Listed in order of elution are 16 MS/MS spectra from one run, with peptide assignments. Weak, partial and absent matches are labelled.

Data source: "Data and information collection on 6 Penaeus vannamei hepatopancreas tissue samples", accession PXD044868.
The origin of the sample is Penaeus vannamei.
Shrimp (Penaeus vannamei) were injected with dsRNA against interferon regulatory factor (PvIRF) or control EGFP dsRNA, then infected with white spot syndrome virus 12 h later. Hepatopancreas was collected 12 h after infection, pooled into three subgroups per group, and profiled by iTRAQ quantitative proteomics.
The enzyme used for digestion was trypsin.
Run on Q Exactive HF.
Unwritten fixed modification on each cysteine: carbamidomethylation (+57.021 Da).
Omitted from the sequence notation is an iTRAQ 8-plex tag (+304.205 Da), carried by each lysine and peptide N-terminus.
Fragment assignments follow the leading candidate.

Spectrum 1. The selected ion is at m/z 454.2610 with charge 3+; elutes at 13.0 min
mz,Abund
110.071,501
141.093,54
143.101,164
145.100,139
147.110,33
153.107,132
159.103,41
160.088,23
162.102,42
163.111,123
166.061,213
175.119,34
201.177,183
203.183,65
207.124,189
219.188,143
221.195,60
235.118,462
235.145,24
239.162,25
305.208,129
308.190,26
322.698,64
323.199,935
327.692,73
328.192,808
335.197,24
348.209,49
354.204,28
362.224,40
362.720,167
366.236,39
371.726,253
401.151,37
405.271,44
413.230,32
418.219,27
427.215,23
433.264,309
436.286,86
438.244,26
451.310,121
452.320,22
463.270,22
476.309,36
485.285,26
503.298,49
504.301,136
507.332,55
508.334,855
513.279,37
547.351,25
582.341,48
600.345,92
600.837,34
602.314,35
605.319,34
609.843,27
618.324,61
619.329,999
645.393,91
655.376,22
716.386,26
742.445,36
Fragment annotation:
H immonium: 110.07
PH-CO internal: 207.12
PH internal: 235.12
tag ion: 305.21
y3++: 323.20
y4++: 371.73
a1: 405.27
b5-H2O++: 418.22
b1: 433.26
y1: 451.31
a2: 476.31
b2: 504.30
y2: 508.33
b3: 619.33
y3: 645.39
b4: 716.39
y4: 742.45
Rank 1: QADPHGK (confidence 80%); anything else (confidence 20%)

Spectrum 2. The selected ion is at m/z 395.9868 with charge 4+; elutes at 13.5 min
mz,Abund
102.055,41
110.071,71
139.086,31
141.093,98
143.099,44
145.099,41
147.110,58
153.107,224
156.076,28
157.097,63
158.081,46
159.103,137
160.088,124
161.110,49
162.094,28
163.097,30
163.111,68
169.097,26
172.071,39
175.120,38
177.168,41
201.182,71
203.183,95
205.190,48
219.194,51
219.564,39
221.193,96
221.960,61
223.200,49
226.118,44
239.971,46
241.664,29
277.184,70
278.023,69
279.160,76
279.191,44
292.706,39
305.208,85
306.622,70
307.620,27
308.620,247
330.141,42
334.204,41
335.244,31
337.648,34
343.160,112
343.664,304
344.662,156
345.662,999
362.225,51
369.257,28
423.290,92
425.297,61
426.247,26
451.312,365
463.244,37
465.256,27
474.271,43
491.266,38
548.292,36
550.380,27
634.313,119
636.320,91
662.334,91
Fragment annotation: -
Rank 1: unknown

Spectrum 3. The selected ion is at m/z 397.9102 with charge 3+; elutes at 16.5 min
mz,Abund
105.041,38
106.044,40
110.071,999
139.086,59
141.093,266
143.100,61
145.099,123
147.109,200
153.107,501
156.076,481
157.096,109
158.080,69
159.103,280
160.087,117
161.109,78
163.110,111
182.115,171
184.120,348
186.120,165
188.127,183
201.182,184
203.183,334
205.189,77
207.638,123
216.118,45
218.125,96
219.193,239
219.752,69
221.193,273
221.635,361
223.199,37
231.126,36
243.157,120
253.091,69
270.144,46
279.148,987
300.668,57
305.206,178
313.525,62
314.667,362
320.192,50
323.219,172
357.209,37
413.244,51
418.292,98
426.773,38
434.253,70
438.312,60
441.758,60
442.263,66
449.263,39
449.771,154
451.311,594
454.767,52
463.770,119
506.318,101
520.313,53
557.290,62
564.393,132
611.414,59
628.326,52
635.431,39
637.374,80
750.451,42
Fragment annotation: -
Rank 1: unassigned

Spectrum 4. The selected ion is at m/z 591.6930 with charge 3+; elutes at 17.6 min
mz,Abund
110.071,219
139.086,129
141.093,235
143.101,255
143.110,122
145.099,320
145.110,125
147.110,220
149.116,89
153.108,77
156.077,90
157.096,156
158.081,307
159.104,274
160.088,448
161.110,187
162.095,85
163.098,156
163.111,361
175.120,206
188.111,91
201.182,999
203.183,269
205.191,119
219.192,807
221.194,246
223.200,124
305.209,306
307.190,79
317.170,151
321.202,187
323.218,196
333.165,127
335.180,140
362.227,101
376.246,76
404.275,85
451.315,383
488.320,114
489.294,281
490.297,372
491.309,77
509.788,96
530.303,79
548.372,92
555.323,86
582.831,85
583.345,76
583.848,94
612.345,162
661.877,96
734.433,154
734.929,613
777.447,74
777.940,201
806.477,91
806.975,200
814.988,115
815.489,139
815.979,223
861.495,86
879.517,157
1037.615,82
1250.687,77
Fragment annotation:
tag ion: 305.21
b1: 362.23
y1: 451.32
b5++: 555.32
b6++: 612.35
b7++: 661.88
Rank 1: GKGEENVK (confidence 55%); anything else (confidence 45%)

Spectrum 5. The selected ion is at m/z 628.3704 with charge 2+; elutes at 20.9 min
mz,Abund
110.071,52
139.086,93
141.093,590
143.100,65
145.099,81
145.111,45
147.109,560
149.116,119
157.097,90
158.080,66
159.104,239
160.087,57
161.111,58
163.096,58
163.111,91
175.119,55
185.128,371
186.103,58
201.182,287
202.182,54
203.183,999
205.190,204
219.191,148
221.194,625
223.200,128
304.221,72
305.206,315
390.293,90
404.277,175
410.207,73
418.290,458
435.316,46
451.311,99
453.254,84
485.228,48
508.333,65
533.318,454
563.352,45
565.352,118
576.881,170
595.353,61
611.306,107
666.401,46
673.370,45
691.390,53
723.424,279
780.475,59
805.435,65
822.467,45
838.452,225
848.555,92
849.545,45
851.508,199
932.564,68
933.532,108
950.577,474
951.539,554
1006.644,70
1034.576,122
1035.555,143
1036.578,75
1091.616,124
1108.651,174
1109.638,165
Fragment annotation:
y1: 451.31
y2: 508.33
b2: 533.32
y3: 565.35
y4: 666.40
b4-H2O: 673.37
b4: 691.39
y5: 723.42
b6: 805.44
Rank 1: EVGTGGK (confidence 75%); anything else (confidence 25%)

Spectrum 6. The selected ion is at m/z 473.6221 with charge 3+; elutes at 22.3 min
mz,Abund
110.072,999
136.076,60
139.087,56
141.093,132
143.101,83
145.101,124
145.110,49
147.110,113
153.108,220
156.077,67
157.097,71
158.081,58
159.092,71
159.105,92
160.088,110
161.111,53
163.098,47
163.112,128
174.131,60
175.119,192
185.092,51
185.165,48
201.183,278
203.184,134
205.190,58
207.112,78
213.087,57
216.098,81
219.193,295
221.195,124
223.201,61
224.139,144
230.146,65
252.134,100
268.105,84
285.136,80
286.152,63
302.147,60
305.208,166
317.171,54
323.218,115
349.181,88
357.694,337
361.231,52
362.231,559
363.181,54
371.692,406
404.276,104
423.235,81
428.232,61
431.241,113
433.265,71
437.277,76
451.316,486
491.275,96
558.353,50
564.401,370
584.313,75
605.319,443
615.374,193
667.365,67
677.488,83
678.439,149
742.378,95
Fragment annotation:
H immonium: 110.07
b1: 362.23
b4-NH3++: 363.18
b4++: 371.69
b5++: 428.23
y1: 451.32
b2: 491.28
y2: 564.40
b3: 605.32
y3: 677.49
b4: 742.38
Rank 1: GENHLIK (confidence 90%)
Modified residues: only the fixed ones
Calculated mass: 1417.8503 Da
Mass error: -4.1 ppm
Matched intensity: 40%

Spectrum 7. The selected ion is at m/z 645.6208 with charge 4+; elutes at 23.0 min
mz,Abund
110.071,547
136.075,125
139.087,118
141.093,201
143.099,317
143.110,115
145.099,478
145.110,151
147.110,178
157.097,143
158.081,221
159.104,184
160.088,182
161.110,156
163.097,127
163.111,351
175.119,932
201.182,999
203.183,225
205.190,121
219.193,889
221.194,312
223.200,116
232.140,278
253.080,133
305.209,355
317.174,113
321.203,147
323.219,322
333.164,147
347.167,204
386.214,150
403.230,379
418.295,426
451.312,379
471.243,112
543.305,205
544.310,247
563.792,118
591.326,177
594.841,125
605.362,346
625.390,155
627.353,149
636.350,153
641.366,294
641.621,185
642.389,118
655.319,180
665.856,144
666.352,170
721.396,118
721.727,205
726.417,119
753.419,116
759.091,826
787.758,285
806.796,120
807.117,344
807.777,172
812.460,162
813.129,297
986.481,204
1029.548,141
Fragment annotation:
H immonium: 110.07
y1: 175.12
y3: 403.23
b1: 418.30
b6++: 625.39
precursor-NH3++++: 641.37
precursor-NH3++++ iso1: 641.62
b9+++: 642.39
y5: 655.32
y8++: 665.86
y8++ iso1: 666.35
y13+++: 721.40
y13+++ iso1: 721.73
b11+++: 726.42
Rank 1: IINKGDKNEHDVER (confidence 45%); anything else (confidence 55%)

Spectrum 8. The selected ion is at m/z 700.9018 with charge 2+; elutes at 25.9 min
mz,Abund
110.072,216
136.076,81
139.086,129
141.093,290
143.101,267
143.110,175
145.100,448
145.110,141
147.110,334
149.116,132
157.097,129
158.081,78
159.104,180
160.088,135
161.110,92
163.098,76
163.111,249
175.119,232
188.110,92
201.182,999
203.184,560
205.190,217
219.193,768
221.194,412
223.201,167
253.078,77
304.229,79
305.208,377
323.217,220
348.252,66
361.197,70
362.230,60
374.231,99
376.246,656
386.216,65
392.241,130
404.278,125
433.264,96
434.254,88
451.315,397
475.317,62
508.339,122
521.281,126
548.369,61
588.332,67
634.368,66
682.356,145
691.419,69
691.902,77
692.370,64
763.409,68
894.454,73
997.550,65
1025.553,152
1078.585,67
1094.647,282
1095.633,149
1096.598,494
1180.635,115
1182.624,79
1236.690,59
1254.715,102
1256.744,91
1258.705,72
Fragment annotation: -
Rank 1: no reliable match

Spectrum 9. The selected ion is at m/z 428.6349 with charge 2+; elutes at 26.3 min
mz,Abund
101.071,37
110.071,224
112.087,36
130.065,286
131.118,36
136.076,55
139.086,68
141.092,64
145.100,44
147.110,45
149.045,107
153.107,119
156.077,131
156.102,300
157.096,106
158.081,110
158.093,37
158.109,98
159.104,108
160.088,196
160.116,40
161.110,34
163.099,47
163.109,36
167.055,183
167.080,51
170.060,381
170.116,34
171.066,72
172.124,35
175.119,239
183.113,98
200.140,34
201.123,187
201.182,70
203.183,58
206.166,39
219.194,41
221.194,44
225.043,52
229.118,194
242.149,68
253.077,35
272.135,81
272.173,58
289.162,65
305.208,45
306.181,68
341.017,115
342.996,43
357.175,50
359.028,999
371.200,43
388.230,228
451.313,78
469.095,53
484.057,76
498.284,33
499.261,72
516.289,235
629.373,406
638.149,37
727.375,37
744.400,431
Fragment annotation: -
Rank 1: unidentified

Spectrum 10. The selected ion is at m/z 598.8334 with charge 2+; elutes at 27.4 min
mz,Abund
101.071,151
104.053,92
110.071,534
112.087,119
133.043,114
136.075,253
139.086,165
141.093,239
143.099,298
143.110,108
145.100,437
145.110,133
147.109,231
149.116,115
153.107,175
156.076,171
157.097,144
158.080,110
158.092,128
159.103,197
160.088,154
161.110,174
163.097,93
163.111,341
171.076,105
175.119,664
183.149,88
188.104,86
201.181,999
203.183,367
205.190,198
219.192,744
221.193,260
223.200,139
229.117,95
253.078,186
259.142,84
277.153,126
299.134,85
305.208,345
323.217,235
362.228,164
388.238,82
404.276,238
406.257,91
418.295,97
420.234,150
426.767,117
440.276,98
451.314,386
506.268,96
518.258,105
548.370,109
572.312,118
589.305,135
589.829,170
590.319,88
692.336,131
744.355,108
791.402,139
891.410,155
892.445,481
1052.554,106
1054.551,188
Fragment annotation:
M immonium: 104.05
R-NH3 immonium: 112.09
y1-NH3: 158.09
y1: 175.12
y2-NH3: 259.14
tag ion: 305.21
b1: 406.26
y4: 506.27
precursor-H2O++: 589.83
precursor-NH3++: 590.32
y6: 692.34
y7: 791.40
Rank 1: TVGEVMTR (confidence 65%); anything else (confidence 35%)

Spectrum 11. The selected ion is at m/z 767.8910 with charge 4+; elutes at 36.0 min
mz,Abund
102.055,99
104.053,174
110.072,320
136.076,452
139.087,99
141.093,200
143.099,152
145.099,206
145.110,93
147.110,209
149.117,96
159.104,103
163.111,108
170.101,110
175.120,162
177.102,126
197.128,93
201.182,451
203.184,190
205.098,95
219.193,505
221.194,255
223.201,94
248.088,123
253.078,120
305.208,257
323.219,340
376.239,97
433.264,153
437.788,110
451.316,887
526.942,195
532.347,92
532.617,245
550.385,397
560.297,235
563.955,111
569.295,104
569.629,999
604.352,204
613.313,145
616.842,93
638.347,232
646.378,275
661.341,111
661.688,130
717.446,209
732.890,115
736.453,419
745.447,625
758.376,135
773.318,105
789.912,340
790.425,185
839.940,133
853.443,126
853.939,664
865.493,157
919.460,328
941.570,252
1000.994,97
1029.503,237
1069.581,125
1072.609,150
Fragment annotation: -
Rank 1: no peptide assigned

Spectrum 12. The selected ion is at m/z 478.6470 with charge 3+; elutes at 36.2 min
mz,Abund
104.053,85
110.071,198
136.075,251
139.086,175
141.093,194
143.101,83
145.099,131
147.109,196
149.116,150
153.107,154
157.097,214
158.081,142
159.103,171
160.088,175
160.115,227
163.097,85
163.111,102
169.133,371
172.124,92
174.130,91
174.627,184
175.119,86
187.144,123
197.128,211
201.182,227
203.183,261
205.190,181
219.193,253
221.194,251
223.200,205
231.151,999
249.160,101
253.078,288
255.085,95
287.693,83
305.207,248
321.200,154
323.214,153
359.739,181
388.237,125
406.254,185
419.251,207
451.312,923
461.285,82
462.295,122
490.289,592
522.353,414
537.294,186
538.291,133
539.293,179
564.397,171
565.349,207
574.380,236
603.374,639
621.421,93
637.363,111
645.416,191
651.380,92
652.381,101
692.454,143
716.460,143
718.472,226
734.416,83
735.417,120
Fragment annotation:
y4++: 359.74
b1: 419.25
y1: 451.31
a2: 462.30
b2: 490.29
y2: 522.35
b3: 603.37
y3: 621.42
b4: 716.46
y4: 718.47
Rank 1: NALIPVAK (confidence 95%)
Modified residues: only the fixed ones
Calculated mass: 1432.9227 Da
Mass error: -2.5 ppm
Matched intensity: 27%

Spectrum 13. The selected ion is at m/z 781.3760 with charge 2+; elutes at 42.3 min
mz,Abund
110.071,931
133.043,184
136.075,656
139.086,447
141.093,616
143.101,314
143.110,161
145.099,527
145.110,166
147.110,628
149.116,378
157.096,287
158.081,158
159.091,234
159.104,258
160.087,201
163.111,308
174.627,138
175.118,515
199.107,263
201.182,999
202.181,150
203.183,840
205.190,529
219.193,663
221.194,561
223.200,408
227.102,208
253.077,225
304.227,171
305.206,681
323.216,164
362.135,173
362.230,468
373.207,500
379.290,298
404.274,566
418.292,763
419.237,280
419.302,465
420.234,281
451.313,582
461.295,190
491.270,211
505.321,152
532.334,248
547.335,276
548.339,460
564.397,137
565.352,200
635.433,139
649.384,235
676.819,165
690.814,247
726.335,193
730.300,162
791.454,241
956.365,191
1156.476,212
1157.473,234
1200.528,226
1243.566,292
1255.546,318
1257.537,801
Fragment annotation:
C(cam) immonium: 133.04
Y immonium: 136.08
y1: 175.12
b1: 362.23
y5: 730.30
y9: 1200.53
Rank 1: GPLMEMTYCR (confidence 35%); anything else (confidence 65%)

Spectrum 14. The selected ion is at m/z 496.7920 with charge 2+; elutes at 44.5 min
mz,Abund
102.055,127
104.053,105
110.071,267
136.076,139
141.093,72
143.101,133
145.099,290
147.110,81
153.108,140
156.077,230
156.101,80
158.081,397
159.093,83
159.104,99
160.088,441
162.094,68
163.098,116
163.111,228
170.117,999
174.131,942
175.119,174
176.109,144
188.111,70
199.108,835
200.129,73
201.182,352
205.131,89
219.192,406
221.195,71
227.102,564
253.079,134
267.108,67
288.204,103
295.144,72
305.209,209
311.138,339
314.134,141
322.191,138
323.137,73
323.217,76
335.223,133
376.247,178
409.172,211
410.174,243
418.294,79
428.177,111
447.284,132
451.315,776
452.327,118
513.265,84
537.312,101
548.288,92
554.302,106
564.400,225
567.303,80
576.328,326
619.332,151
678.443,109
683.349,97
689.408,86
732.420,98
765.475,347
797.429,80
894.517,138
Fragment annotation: -
Rank 1: no peptide assigned

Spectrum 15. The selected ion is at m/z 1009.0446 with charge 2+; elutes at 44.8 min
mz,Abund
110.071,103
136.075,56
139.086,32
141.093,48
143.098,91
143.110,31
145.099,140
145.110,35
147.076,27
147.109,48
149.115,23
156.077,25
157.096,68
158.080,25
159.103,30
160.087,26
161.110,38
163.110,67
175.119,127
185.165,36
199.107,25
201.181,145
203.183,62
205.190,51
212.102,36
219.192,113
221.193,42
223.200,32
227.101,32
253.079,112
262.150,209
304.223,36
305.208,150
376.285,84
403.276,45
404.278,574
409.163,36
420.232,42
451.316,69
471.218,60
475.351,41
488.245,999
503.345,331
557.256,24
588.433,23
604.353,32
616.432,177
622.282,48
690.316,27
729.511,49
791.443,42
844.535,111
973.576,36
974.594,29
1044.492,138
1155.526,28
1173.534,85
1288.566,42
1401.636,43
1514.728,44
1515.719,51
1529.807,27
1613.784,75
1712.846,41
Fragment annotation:
y1: 175.12
EP-CO internal: 199.11
EP internal: 227.10
y2: 262.15
tag ion: 305.21
a1: 376.29
b1: 404.28
y4-NH3: 471.22
a2: 475.35
y4: 488.25
b2: 503.35
PSSGLD internal: 557.26
a3: 588.43
b3: 616.43
b4: 729.51
b5: 844.54
b6: 973.58
y10: 1044.49
y11-H2O: 1155.53
y11: 1173.53
y12: 1288.57
y13: 1401.64
y14: 1514.73
y14 iso1: 1515.72
b12: 1529.81
y15: 1613.78
Rank 1: VVILDEPSSGLDPESR (confidence 98%)
Modified residues: only the fixed ones
Calculated mass: 2016.0682 Da
Mass error: +3.2 ppm
Matched intensity: 64%

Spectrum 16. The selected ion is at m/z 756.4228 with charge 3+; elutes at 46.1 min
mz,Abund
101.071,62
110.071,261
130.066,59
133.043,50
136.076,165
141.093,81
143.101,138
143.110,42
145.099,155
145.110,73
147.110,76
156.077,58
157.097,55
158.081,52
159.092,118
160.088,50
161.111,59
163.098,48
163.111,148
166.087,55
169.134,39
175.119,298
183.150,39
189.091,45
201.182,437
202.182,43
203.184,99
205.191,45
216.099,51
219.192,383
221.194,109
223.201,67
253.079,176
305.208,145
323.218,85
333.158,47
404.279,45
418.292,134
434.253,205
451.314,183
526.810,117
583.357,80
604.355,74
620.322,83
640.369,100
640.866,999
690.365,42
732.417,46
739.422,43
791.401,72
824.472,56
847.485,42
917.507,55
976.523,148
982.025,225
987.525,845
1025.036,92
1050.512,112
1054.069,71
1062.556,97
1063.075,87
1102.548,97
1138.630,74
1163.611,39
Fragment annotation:
W immonium: 159.09
y1: 175.12
b1: 434.25
b4++: 526.81
b5++: 583.36
b3: 620.32
b6++: 640.87
y5: 690.37
y6: 791.40
y11++: 824.47
y13++: 917.51
y8: 987.53
y9: 1102.55
Rank 1: EGEKIDPVTSWLER (confidence 95%)
Modified residues: only the fixed ones
Calculated mass: 2266.2419 Da
Mass error: +2.1 ppm
Matched intensity: 38%